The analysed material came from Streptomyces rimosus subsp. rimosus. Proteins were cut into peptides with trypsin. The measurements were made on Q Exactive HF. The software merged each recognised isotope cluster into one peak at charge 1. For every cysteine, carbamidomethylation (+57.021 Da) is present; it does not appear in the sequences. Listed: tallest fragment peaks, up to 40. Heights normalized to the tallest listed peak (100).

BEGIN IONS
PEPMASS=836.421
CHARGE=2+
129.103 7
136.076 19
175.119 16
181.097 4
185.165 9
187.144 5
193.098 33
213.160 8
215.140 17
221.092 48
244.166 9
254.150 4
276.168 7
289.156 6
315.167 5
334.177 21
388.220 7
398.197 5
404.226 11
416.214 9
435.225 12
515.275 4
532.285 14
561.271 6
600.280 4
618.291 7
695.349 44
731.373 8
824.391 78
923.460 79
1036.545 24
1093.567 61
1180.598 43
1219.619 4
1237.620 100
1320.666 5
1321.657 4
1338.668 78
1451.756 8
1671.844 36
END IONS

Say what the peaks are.
y(1): 175.12
y(2): 276.17
y(3): 404.23
y(4): 532.29
y(5): 695.35
y(6): 824.39
y(7): 923.46
y(8): 1036.55
y(9): 1093.57
y(10): 1180.60
y(11): 1237.62
y(12): 1338.67
y(13): 1451.76
b(2): 221.09
b(3): 334.18
b(4): 435.23
y(11)-H2O: 1219.62
y(12)-H2O: 1320.67
b(6)-H2O: 561.27
b(7)-H2O: 618.29
b(8)-H2O: 731.37
a(2): 193.10
precursor: 1671.84
internal-LV-CO: 185.17
internal-LT-CO: 187.14
internal-LV: 213.16
internal-LT: 215.14
internal-GSGL: 315.17
immonium Y: 136.08

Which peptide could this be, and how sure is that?
GYLTGSGLVEYQQTR
P(correct): 0.99

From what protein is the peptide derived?
Phosphoribosylaminoimidazole-succinocarboxamide synthase (purC, A0ABY3Z2Z7), residues 114 to 128.

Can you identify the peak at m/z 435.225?
m/z 435.225 is b(4): the first 4 residues (GYLT), charge 1+.